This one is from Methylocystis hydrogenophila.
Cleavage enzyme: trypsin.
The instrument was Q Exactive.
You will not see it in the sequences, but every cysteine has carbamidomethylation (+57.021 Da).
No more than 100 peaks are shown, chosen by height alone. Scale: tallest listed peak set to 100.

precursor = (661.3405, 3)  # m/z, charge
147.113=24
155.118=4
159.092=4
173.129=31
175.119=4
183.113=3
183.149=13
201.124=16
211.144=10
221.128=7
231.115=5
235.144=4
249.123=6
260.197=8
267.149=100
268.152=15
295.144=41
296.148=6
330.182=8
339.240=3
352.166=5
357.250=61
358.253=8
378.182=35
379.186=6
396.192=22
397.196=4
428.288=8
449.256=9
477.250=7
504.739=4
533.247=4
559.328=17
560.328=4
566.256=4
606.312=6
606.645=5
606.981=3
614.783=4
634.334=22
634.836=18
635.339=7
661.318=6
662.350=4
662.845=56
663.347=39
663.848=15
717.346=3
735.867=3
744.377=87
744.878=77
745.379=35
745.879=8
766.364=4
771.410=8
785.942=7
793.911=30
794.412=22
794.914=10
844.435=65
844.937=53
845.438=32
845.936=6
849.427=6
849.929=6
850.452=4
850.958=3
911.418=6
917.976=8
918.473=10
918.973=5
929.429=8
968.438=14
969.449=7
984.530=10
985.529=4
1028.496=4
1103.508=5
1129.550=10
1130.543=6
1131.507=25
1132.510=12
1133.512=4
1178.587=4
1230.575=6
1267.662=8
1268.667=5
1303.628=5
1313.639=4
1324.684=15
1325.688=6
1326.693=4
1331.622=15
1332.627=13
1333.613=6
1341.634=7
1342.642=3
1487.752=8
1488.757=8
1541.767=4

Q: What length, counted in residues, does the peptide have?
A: A total of 17 residues.

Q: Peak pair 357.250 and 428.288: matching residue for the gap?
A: Subtraction gives 71.038, which matches the residue mass of alanine (A) (71.037).

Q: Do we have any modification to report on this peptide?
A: Nope.

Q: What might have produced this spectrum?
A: FFTVYGPWGRPDMAPLK (0.90)

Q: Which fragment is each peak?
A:
147.113 y1
159.092 Imm-W
173.129 int(TV-CO)
183.113 int(TV-H2O)
183.149 int(PL-CO)
201.124 int(TV)
211.144 int(PL)
221.128 int(FT-CO)
231.115 int(FT-H2O)
249.123 int(FT)
260.197 y2
267.149 a2
268.152 a2 M+1
295.144 b2
296.148 b2 M+1
339.240 y3-H2O
357.250 y3
358.253 y3 M+1
378.182 b3-H2O
379.186 b3-H2O M+1
396.192 b3
397.196 b3 M+1
428.288 y4
477.250 b4-H2O
559.328 y5
560.328 y5 M+1
634.334 y11^2
634.836 y11^2 M+1
635.339 y11^2 M+2
735.867 y13-NH3^2
744.377 y13^2
744.878 y13^2 M+1
745.379 y13^2 M+2
745.879 y13^2 M+3
771.410 y7
793.911 y14^2
794.412 y14^2 M+1
794.914 y14^2 M+2
844.435 y15^2
844.937 y15^2 M+1
845.438 y15^2 M+2
845.936 y15^2 M+3
917.976 y16^2
918.473 y16^2 M+1
918.973 y16^2 M+2
984.530 y9
985.529 y9 M+1
1267.662 y11
1268.667 y11 M+1
1324.684 y12
1325.688 y12 M+1
1326.693 y12 M+2
1487.752 y13
1488.757 y13 M+1